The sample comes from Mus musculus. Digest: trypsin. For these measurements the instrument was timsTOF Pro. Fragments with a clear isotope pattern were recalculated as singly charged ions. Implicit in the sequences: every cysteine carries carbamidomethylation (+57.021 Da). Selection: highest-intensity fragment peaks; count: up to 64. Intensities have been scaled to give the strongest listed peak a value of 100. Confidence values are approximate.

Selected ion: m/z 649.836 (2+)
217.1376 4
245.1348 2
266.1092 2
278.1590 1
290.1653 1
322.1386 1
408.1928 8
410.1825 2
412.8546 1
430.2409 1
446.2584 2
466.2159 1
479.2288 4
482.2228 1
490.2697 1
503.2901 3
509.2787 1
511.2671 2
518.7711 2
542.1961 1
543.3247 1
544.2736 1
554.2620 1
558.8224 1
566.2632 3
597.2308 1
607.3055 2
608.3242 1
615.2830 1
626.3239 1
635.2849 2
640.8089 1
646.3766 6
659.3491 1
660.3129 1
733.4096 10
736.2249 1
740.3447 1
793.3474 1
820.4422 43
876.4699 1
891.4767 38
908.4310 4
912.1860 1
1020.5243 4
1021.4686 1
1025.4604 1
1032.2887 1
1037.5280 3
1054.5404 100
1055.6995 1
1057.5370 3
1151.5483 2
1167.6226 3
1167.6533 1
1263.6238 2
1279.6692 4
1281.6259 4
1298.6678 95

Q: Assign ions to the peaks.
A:
| m/z | ion |
|---|---|
| 446.2584 | y4 |
| 646.3766 | y5 +K(lac) |
| 733.4096 | y6 +S |
| 820.4422 | y7 +S |
| 891.4767 | y8 +A |
| 1054.5404 | y9 +Y |
| 1167.6226 | y10 +I |
| 245.1348 | b2 +MI |
| 408.1928 | b3 +Y |
| 479.2288 | b4 +A |
| 566.2632 | b5 +S |
| 1037.5280 | y9-NH3 |
| 518.7711 | y9-H2O^2 |
| 635.2849 | b6-H2O |
| 1021.4686 | b9-H2O |
| 217.1376 | a2 |
| 1298.6678 | precursor |
| 322.1386 | int(YAS) |

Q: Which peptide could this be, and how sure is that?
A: MIYASSK(lac)DAIK
Match confidence: 90%
Competing matches: -